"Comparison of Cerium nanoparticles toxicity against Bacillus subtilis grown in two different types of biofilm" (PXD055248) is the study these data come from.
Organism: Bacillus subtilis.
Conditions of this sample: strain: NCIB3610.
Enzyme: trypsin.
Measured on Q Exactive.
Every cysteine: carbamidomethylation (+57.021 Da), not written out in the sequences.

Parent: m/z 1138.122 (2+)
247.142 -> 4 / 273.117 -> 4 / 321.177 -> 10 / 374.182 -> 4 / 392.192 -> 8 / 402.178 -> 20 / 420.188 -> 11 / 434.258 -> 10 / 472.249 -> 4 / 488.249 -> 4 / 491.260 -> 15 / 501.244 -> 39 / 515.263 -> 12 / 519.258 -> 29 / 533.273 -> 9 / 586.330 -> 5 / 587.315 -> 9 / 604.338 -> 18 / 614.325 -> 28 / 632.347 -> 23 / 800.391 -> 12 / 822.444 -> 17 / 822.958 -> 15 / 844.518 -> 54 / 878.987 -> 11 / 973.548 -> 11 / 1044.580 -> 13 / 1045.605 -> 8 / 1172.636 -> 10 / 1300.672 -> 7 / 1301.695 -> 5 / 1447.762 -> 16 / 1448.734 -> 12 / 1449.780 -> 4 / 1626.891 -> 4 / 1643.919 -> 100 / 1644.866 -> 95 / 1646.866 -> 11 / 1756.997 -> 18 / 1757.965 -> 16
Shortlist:
* GGGTFVLPVFQQAEPLSLLSSK, 99%
Modifications: none | Elemental formula: C105H167N25O31 | Bond coverage: 11 of 21 | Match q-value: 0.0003 | Protein: Flotillin-like protein FloT (floT, O32076) | Position in protein: 62-83 | Species: Bacillus subtilis | Measured neutral mass: 2274.229 Da | Order not fixed by the main ion series: G1-T4, P8-V9, F10-Q11, P15-L18, S20-K22
Fragment annotation: int FV (247.142), b4 (273.117), y3 (321.177), a5 (392.192), b5-H2O (402.178), b5 (420.188), y4 (434.258), a6 (491.260), b6-H2O (501.244), b6 (519.258), a7 (604.338), b7-H2O (614.325), b7 (632.347), y15^2+ (822.444), y8 (844.518), y16^2+ (878.987), y9 (973.548), y10 (1044.580), y11 (1172.636), y13 (1447.762), y15-NH3 (1626.891), y15 (1643.919), y16 (1756.997)